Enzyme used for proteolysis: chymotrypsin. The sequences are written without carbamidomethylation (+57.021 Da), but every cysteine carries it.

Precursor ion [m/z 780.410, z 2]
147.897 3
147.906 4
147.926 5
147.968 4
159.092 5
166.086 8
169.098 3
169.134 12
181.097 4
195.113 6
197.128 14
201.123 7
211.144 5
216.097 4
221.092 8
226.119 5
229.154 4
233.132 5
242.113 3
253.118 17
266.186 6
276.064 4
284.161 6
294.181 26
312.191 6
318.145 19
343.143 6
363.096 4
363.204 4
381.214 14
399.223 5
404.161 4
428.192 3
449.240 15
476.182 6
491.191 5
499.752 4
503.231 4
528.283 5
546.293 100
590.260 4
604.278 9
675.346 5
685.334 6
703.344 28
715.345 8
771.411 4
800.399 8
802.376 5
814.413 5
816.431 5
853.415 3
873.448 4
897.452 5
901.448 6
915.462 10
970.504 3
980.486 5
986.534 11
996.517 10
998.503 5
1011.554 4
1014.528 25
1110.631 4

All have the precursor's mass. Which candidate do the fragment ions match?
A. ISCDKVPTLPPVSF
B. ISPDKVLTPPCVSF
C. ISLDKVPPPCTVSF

ISCDKVPTLPPVSF, candidate A. Matches among the b and y ions: 11 for A, 3 for B and 3 for C.

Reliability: confident, 99%
Explained peaks: 546.293 y5 | 703.344 b6 | 294.181 int(PPV) | 1014.528 b9 | 253.118 y2 | 449.240 y4 | 381.214 int(PPVS) | 197.128 int(VP) | 169.134 int(VP-28) | 986.534 a9 | 996.517 b9-18 | 604.278 b5 | 166.086 y1 | 800.399 b7 | 201.123 b2 | 312.191 int(PTL) | 685.334 b6-18 | 901.448 b8 | 195.113 int(PP) | 284.161 int(PVS) | 343.143 b3-18 | 476.182 b4 | 675.346 a6 | 211.144 int(LP) | 528.283 y5-18 | 491.191 int(SCDK) | 771.411 parent-18^2 | 503.231 int(CDKV) | 363.096 int(SCD) | 404.161 int(CDK) | 873.448 a8 | 276.064 int(CD)